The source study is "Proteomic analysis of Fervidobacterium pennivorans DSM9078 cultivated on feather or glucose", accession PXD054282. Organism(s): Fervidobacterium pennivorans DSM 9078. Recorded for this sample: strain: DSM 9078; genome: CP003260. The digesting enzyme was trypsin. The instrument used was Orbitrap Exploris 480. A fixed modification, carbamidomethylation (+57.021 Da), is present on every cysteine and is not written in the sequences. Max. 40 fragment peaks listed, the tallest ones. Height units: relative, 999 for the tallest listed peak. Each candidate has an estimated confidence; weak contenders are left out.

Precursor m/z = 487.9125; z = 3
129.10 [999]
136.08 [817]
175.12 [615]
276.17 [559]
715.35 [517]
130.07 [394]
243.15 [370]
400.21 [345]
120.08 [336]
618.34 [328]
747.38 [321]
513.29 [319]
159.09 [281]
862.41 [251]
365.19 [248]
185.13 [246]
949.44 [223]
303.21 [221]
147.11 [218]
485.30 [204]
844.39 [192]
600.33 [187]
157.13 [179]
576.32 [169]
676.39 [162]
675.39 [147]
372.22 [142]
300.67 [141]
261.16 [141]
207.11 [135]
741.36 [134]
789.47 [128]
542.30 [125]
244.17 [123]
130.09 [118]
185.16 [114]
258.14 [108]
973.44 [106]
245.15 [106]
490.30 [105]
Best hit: RGWLSDEEWKR
Certainty: 0.99
Mods: none | Precursor error: -0.3 ppm | Protein: Replicative DNA helicase (Ferpe_0238, H9UA44) | Residues: 264-274 | Protein's organism: Fervidobacterium pennivorans | Precursor neutral mass: 1460.716 Da | Stretches of unproven order: R1-W3
Matched peaks: 175.12 [y1] | 303.21 [y2] | 245.15 [y3++] | 618.34 [y4] | 747.38 [y5] | 862.41 [y6] | 949.44 [y7] | 400.21 [b3] | 513.29 [b4] | 600.33 [b5] | 300.67 [b5++] | 715.35 [b6] | 844.39 [b7] | 973.44 [b8] | 365.19 [y5-H2O++] | 372.22 [a3] | 485.30 [a4] | 159.09 [W immonium]